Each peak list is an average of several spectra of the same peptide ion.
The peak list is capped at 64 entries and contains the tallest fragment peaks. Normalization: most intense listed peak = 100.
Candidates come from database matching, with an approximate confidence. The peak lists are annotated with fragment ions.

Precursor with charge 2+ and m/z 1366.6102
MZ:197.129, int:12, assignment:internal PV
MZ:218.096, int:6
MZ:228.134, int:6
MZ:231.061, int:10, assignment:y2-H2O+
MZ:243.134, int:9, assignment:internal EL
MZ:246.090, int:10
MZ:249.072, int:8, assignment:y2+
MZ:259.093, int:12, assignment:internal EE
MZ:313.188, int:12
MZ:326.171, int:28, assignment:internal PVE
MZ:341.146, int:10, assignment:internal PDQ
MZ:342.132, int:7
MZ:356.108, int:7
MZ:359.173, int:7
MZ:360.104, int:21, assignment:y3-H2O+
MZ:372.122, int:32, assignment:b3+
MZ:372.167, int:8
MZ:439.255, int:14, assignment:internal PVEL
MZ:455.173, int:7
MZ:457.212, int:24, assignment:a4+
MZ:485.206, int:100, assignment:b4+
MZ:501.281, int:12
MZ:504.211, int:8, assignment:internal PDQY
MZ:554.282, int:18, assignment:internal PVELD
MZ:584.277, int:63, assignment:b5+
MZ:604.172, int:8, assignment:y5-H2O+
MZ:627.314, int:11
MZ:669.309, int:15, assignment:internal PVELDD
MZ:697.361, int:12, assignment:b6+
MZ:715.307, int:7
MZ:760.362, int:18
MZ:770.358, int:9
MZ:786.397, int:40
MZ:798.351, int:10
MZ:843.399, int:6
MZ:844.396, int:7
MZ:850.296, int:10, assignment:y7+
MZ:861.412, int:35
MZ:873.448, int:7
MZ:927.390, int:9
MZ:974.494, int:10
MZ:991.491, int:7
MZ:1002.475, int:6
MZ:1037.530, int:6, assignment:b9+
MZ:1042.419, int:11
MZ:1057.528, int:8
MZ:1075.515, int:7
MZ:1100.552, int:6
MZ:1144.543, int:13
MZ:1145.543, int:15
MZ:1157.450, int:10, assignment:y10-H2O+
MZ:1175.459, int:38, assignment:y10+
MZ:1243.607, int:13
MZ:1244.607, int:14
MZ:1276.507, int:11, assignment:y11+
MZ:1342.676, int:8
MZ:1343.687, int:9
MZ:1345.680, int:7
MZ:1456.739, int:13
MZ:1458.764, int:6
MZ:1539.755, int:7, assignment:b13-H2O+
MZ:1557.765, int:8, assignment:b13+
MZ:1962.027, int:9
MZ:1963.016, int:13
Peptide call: C(pyrocam)DLLVIKPDQYQTPVELDDEEDD
Confidence: probable, 90%
Competing matches: nothing close
Modifications: cyclised carbamidomethylation on C1
Cleavages seen: 9 of 22
Source protein: Universal stress protein E (uspE, P0AAC0)
Position in protein: 294-316
Residues whose order the peaks leave open: C1-L3, K7-D9, Q10-Q12, P14-E16, L17-E21

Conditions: Origin (species): Escherichia coli. The experiment used HCD for fragmentation.